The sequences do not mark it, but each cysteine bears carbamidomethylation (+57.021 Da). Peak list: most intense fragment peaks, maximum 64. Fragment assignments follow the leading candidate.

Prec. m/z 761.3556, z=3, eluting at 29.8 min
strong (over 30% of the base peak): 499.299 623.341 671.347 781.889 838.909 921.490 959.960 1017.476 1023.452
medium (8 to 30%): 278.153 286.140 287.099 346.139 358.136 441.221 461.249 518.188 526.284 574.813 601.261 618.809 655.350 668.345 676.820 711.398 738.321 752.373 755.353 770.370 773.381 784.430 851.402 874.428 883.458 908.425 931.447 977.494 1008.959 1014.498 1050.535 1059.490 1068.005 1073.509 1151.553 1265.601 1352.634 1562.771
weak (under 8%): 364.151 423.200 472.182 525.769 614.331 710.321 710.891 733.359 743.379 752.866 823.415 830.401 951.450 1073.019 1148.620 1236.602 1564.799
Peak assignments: 781.889 [y13(2+)] | 838.909 [y14(2+)] | 959.960 [y17(2+)] | 1352.634 [y11] | 1562.771 [y13] | 1068.005 [y19(2+)] | 278.153 [y2] | 874.428 [y15(2+)] | 1008.959 [y18-NH3(2+)] | 655.350 [y5] | 883.458 [y7] | 1014.498 [y8] | 676.820 [y11(2+)] | 1151.553 [y9] | 346.139 [b3-H2O] | 1265.601 [y10] | 287.099 [internal DGN] | 931.447 [y16(2+)] | 755.353 [prec-H2O(3+)] | 518.188 [b5-NH3] | 773.381 [y13-NH3(2+)] | 358.136 [internal DGNA] | 770.370 [y6] | 951.450 [y17-NH3(2+)] | 733.359 [y12(2+)] | 364.151 [b3] | 830.401 [y14-NH3(2+)]
Peptide: FTDGNANPISNHMLDTLYMK 99%
Theoretical neutral mass: 2281.0507 Da
Intensity explained: 41%
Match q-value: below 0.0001
From protein: DUF676 domain-containing protein (MXAN_6207, Q1CZ35)
Residues whose order the peaks leave open: T2-D3, T16-Y18, M19-K20

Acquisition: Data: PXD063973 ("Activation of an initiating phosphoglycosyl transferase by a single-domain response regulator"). The sample is from Myxococcus xanthus DK 1622. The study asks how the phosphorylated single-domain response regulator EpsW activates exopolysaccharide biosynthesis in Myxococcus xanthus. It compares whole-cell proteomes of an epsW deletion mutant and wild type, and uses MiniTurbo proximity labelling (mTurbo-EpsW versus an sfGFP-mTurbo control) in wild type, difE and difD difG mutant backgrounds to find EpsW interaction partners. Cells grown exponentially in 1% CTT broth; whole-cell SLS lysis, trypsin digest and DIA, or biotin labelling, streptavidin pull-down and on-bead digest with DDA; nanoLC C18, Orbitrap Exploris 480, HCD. Conditions of this sample: strain: DK1622 background; material: cells. Digested with trypsin. Fragmentation by HCD; spectra measured on Orbitrap Exploris 480.